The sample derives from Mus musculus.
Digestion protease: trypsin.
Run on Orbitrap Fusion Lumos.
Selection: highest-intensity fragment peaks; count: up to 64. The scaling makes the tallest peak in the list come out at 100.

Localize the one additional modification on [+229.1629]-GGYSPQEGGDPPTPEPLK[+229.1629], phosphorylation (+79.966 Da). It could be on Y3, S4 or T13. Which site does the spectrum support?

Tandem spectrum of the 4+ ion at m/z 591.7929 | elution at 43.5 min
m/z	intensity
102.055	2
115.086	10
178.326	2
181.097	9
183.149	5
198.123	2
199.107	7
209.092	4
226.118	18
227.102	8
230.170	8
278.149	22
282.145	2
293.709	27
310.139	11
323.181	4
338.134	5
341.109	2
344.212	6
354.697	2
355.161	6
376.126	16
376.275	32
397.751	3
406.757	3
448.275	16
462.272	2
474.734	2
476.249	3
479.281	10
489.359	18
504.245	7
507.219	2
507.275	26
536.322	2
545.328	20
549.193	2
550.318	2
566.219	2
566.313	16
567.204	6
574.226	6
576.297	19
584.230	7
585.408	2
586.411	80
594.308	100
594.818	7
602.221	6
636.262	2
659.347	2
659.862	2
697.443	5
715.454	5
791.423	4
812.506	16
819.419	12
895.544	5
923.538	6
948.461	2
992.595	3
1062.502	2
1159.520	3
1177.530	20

It sits on T13: [+229.1629]-GGYSPQEGGDPPT[+79.9663]PEPLK[+229.1629]. For b4 at 594.308, b6 at 819.419 and b10 at 1177.530, T13 gives a match and placement on S4 gives none. What is seen for b3 at 507.275, b4 at 594.308 and b10 at 1177.530 fits T13 and does not fit Y3.

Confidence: near certain, 99%
Interpreted peaks: 102.055 = E immonium; 198.123 = internal PQ-CO; 199.107 = internal PE-CO; 209.092 = internal PE-H2O; 226.118 = internal PQ; 227.102 = internal PE; 230.170 = cleaved tag; 293.709 = y3 2+; 310.139 = internal DPP; 344.212 = b2; 355.161 = internal PQE; 376.126 = internal PPT[+79.9663]; 376.275 = y1; 397.751 = y5-H2O 2+; 406.757 = y5 2+; 448.275 = y6-H3PO4 2+; 479.281 = a3; 489.359 = y2; 507.275 = b3; 545.328 = y8-H3PO4 2+; 566.313 = a4; 576.297 = b4-H2O; 584.230 = internal PQEGGD; 586.411 = y3; 594.308 = b4; 602.221 = internal PPT[+79.9663]PE; 659.862 = y11-H3PO4 2+; 697.443 = y4-H2O; 715.454 = y4; 791.423 = a6; 812.506 = y5; 819.419 = b6; 895.544 = y6-H3PO4; 948.461 = b7; 992.595 = y7-H3PO4; 1062.502 = b9; 1159.520 = b10-H2O; 1177.530 = b10